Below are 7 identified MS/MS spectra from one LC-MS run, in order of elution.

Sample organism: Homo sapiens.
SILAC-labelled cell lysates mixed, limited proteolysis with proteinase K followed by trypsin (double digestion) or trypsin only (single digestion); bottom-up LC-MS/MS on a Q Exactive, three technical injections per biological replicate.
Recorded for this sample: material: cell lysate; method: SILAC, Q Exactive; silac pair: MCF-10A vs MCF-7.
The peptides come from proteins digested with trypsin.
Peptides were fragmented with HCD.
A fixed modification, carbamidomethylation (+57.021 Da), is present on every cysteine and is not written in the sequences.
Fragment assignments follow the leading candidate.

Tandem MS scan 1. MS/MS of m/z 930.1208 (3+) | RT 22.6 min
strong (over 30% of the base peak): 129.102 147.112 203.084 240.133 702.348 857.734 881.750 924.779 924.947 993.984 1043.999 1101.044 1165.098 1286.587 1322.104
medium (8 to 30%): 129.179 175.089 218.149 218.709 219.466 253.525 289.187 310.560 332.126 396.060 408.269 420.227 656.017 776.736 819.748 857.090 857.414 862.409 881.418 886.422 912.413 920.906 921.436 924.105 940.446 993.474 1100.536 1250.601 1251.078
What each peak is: y1 +K at 147.112 | y2 +A at 218.149 | y3 +A at 289.187 | y4 +M at 420.227 | y16++ at 924.947 | y17++ +H at 993.474 | y18++ +T at 1043.999 | y19++ +L at 1100.536 | y21+++ +EK at 819.748 | b2 +MA at 203.084 | b3 +E at 332.126 | b6 +EKL at 702.348 | b8 +TH at 940.446 | b21++ at 1250.601 | y1-H2O at 129.102 | a2 at 175.089 | prec-H2O+++ at 924.105
Matches:
- MAEEKLTHKMEANKENREAQMAAK 0.90
Calculated monoisotopic mass: 2787.3466 Da; Observed mass: 2787.341 Da; Order not shown by the fragments: M1-A2, E4-K5, K9-Q20

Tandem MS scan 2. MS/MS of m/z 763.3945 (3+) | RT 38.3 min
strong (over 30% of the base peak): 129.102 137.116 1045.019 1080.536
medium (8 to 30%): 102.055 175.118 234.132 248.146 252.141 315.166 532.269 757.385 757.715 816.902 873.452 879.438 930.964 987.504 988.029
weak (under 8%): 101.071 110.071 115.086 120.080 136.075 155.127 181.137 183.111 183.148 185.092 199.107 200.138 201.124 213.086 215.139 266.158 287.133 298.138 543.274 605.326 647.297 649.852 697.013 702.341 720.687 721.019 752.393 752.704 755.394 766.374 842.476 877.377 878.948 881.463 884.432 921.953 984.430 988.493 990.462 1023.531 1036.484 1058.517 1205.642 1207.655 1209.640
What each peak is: y1 +R at 175.118 | y4 +EVE at 532.269 | y5 +D at 647.297 | y7 +TE at 877.377 | y8 +L at 990.462 | y12++ at 702.341 | y14++ +TK at 816.902 | y15++ +L at 873.452 | y16++ +D at 930.964 | y17++ +I at 987.504 | y18++ +D at 1045.019 | y18+++ at 697.013 | y19++ +A at 1080.536 | b2 +KA at 200.138 | b3 +D at 315.166 | b5 +ID at 543.274 | b12++ at 649.852 | b16++ at 878.948 | y2-NH3 at 287.133 | y16-H2O++ at 921.953 | b2-NH3 at 183.111 | b3-NH3 at 298.138 | prec-H2O+++ at 757.385 | prec-NH3+++ at 757.715 | LT internal at 215.139 | Imm-E at 102.055
Matches:
- KADIDLTKRAGELTEDEVER 0.99
Calculated monoisotopic mass: 2287.1656 Da; Observed mass: 2287.162 Da; Order not shown by the fragments: T7-K8, R9-E12, T14-E15, E17-E19

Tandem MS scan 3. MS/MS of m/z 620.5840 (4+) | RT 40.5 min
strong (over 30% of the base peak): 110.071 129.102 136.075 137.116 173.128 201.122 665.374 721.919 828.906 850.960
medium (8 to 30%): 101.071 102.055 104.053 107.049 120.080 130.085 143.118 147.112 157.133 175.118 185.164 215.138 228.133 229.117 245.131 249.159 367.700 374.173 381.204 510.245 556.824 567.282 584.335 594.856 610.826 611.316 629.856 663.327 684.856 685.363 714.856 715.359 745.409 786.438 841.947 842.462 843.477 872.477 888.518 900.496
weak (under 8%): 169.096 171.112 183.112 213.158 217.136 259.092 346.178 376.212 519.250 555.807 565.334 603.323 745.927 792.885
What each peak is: y1 +K at 147.112 | y7 at 888.518 | y9++ +QL at 565.334 | y10++ +E at 629.856 | y11++ +A at 665.374 | y12++ +L at 721.919 | y13++ +E at 786.438 | y14++ +E at 850.960 | y15++ +V at 900.496 | b9++ at 519.250 | b11++ +LA at 611.316 | y1-H2O at 129.102 | y1-NH3 at 130.085 | y9-NH3++ at 556.824 | y14-H2O++ at 841.947 | b2-H2O++ at 120.080 | b3-H2O at 376.212 | b6-NH3 at 663.327 | b7-H2O++ at 381.204 | b9-H2O++ at 510.245 | b10-NH3++ at 567.282 | a1 at 101.071 | Imm-E at 102.055 | Imm-H at 110.071
Matches:
- QKHSQAVEELAEQLEQTKRVK 0.90
Calculated monoisotopic mass: 2478.3190 Da; Observed mass: 2478.307 Da; Order not shown by the fragments: Q1-A6, Q13-L14, E15-V20

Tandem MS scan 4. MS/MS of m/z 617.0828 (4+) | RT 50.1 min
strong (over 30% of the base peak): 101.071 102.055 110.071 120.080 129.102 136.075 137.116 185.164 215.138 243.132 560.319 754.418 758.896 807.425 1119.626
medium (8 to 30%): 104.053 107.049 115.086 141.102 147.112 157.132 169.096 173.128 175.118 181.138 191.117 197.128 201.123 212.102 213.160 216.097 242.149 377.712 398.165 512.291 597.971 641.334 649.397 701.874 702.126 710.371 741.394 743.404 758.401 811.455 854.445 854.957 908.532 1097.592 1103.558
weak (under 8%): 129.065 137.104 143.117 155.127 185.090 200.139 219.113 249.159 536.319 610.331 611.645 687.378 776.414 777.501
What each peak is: y1 +R at 175.118 | y4 +FTI at 536.319 | y5 +L at 649.397 | y6 +K at 777.501 | y7 +M at 908.532 | y9 +PN at 1119.626 | y9++ at 560.319 | y12++ +NAD at 710.371 | y13++ +P at 758.896 | y14++ +P at 807.425 | y19+++ at 741.394 | b2 +IE at 243.132 | b6 at 754.418 | b6++ at 377.712 | a2 at 215.138 | PNAD internal at 398.165 | LQRN internal at 512.291 | Imm-Q at 101.071 | Imm-E at 102.055 | Imm-M at 104.053 | Imm-F at 120.080
Matches:
- IELQRNPPPNADPNMKLFTIR with an M+1 precursor 0.90
Calculated monoisotopic mass: 2463.3056 Da; Observed mass: 2464.302 Da (M+1 peak); Order not shown by the fragments: I1-E2, L3-N6, N10-D12, P13-N14, F18-I20

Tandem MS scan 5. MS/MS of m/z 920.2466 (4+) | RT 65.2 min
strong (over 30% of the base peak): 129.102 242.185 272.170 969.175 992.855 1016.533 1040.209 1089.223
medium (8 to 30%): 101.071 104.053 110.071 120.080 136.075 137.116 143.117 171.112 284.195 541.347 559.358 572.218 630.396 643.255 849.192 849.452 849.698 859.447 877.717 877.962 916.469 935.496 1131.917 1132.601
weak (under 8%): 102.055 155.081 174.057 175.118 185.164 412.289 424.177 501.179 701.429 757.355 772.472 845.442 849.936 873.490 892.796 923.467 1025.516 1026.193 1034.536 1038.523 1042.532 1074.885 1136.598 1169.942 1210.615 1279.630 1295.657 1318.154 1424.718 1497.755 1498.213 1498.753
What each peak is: y1 +R at 175.118 | y2 +P at 272.170 | y24+++ at 892.796 | y25+++ +A at 916.469 | y26+++ +G at 935.496 | y27+++ +T at 969.175 | y28+++ +A at 992.855 | y29+++ +A at 1016.533 | y30+++ +A at 1040.209 | y31+++ +F at 1089.223 | y32+++ +K at 1131.917 | y32++++ at 849.192 | b2 +AV at 171.112 | b3 +L at 284.195 | b4 +K at 412.289 | b5 +F at 559.358 | b6 +A at 630.396 | b7 +A at 701.429 | b8 +A at 772.472 | y15-H2O++ at 859.447 | b5-H2O at 541.347 | a2 at 143.117 | PG internal at 155.081 | LK internal at 242.185 | Imm-Q at 101.071 | Imm-E at 102.055 | Imm-F at 120.080
Matches:
- AVLKFAAATGATPIAGRFTPGTFTNQIQAAFREPR with an M+1 precursor 0.90
Calculated monoisotopic mass: 3675.9638 Da; Observed mass: 3676.957 Da (M+1 peak); Order not shown by the fragments: A1-V2, T12-E33

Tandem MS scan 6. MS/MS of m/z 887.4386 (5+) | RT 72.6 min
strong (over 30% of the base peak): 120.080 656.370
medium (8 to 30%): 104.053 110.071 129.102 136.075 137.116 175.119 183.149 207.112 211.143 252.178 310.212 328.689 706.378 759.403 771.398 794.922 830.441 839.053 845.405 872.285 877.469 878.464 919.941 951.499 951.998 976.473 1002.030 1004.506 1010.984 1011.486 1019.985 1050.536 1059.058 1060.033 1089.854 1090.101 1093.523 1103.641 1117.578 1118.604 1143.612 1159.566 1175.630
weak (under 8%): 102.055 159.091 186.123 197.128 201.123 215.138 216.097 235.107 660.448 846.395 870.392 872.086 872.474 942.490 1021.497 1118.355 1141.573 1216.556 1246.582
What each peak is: y1 +R at 175.119 | y6 at 656.370 | y6++ at 328.689 | y7 +D at 771.398 | y13++ at 759.403 | y14++ +A at 794.922 | y15++ +A at 830.441 | y17++ +EL at 951.499 | y18++ +T at 1002.030 | y19++ +N at 1059.058 | y19+++ at 706.378 | b2 +YA at 235.107 | b11 at 1246.582 | b15++ at 846.395 | b16++ +F at 919.941 | b17++ +L at 976.473 | b18++ +S at 1019.985 | b19++ +F at 1093.523 | y16-NH3++ at 878.464 | y17-H2O++ at 942.490 | y19-NH3++ at 1050.536 | b18-H2O++ at 1010.984 | b18-NH3++ at 1011.486 | a2 at 207.112 | GK internal at 186.123 | TL-H2O internal at 197.128 | LS internal at 201.123 | TL internal at 215.138 | NT internal at 216.097 | Imm-E at 102.055 | Imm-M at 104.053 | Imm-F at 120.080 | Imm-Y at 136.075 | y17++ isotope at 951.998
Matches:
- YAGKDGYNYTLSKTEFLSFMNTELAAFTKNQKDPGVLDR 0.90
Calculated monoisotopic mass: 4432.1686 Da; Observed mass: 4432.157 Da; Order not shown by the fragments: Y1-A2, G3-L11, S12-E15, E23-L24, F27-K32, P34-D38

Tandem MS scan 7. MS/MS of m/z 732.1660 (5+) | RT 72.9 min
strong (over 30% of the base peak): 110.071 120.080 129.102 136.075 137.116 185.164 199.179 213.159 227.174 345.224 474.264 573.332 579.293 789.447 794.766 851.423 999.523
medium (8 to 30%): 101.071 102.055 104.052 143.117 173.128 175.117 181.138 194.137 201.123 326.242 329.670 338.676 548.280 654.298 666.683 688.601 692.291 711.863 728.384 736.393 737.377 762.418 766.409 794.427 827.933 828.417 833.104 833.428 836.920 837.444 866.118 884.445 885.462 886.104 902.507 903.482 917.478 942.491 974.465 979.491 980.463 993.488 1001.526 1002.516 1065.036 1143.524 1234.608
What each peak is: y1 +R at 175.117 | y3 +GL at 345.224 | y4 +E at 474.264 | y5 +V at 573.332 | y6 +Y at 736.393 | y7 +D at 851.423 | y8 +E at 980.463 | y9 +Y at 1143.524 | y17++ at 993.488 | b2 +VL at 213.159 | a2 at 185.164 | Imm-Q at 101.071 | Imm-E at 102.055 | Imm-M at 104.052 | Imm-H at 110.071 | Imm-F at 120.080 | Imm-Y at 136.075
Matches:
- VLDFEHFLPMLQTVAKNKDQGTYEDYVEGLR with an M+1 precursor 0.85
- something unlisted 0.15
Calculated monoisotopic mass: 3654.8028 Da; Observed mass: 3655.794 Da (M+1 peak); Order not shown by the fragments: V1-L2, D3-V14, A15-T22, G29-L30